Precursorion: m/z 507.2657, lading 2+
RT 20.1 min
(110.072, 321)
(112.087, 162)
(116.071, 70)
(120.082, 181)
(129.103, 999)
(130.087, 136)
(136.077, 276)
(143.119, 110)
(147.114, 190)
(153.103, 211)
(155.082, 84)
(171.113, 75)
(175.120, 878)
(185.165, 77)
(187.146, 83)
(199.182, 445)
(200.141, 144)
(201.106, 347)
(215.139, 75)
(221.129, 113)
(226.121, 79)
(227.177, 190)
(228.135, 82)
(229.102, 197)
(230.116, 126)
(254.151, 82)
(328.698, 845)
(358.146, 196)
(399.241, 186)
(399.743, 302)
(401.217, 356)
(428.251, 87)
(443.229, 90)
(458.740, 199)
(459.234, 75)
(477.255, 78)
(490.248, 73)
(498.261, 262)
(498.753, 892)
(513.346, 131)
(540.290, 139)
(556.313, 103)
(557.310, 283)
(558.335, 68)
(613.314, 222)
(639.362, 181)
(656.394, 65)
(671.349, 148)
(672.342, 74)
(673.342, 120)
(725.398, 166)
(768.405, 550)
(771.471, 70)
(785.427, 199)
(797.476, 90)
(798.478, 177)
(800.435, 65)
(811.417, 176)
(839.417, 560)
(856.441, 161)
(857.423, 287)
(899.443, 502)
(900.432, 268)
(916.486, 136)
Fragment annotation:
175.12	y1+
401.22	y3+
557.31	y4+
656.39	y5+
328.70	y5++
785.43	y6+
916.49	y7+
458.74	y7++
229.10	b2+
358.15	b3+
613.31	b5+
839.42	b7+
540.29	y4-NH3+
639.36	y5-NH3+
768.41	y6-NH3+
899.44	y7-NH3+
201.11	a2+
811.42	a7+
498.26	parent-H2O++
498.75	parent-NH3++
112.09	immonium R-NH3
Rank 1: PMEVRPER (prob. 0.99)
Elemental formula: C42H72N14O13S | Error: +4.4 ppm | Intensity explained: 51% | Observed mass: 1012.517 Da | Specificity: one end was not made by the enzyme

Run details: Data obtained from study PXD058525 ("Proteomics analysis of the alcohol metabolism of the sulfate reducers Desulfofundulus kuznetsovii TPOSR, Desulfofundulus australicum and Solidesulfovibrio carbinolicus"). The sample: material: cells; genotype: wild type; treatment: electron donor: methanol; dose: 20 mM; medium: sulfate basal medium with cobalt and vitamin B12; time: mid-exponential phase. The protease here was trypsin. Spectra were acquired by HCD fragmentation; the instrument was Orbitrap Exploris 480.